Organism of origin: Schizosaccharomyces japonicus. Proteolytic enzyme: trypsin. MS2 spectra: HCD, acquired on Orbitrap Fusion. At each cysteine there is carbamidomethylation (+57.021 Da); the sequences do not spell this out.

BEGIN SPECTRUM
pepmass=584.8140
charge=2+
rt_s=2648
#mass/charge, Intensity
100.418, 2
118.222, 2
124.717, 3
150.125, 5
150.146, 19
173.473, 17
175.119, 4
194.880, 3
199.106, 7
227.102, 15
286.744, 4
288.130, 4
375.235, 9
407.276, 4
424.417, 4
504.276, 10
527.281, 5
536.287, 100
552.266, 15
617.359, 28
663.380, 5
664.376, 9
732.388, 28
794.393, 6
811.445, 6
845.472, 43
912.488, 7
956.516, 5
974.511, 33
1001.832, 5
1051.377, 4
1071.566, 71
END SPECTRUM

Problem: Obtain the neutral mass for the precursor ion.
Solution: Take the m/z, subtract 1.00728, multiply what remains by 2, and you get 1167.613 Da.

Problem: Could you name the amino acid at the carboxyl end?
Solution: Arginine, symbol R.

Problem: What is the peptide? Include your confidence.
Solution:
* PPELDLESLR (firm, 99%)

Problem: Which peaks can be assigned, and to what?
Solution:
y1	175.119
int(PE-CO)	199.106
int(PE)	227.102
y3	375.235
y4	504.276
y9-H2O++	527.281
y9++	536.287
b5	552.266
y5	617.359
y6	732.388
b7	794.393
y7	845.472
y8	974.511
y9	1071.566

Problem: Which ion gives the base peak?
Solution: That peak, m/z 536.287, is y9++: the last 9 residues (PELDLESLR), charge 2+.